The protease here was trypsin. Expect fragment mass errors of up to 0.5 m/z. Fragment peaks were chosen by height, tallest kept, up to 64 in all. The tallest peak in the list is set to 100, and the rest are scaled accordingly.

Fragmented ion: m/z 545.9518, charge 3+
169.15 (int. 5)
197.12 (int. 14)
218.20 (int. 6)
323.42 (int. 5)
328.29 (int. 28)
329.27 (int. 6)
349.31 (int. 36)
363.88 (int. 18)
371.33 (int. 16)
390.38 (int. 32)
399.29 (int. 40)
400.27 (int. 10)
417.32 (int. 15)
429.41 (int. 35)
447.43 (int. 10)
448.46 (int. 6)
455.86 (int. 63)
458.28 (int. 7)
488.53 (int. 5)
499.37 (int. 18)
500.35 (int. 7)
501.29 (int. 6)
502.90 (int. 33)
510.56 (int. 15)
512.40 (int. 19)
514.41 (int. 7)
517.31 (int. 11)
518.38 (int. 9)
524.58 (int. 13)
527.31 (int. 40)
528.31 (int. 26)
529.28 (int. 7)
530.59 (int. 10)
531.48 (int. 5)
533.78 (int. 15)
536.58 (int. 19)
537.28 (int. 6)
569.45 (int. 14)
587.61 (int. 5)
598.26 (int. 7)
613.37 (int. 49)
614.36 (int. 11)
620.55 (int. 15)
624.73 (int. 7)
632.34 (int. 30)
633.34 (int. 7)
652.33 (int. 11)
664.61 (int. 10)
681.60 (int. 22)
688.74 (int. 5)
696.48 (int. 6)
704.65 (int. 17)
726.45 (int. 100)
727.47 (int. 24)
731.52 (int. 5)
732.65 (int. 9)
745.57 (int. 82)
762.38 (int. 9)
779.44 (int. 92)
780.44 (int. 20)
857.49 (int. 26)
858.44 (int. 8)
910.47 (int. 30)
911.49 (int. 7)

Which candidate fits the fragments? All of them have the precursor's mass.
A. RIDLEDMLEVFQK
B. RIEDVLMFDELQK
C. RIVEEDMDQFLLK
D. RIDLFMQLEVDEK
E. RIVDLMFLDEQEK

B, peptide RIEDVLMFDELQK.

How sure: 0.99
Assigned peaks:
- 517.31: y4
- 632.34: y5
- 779.44: y6
- 390.38: y6++
- 910.47: y7
- 455.86: y7++
- 512.40: y8++
- 399.29: b3
- 514.41: b4
- 613.37: b5
- 726.45: b6
- 363.88: b6++
- 857.49: b7
- 429.41: b7++
- 502.90: b8++
- 624.73: b10++
- 681.60: b11++
- 745.57: b12++
- 499.37: y4-H2O
- 762.38: y6-NH3
- 731.52: y12-H2O++
- 371.33: a3 or y3-NH3
- 400.27: b3 isotope
- 633.34: y5 isotope
- 727.47: b6 isotope
- 780.44: y6 isotope
- 858.44: b7 isotope
- 911.49: y7 isotope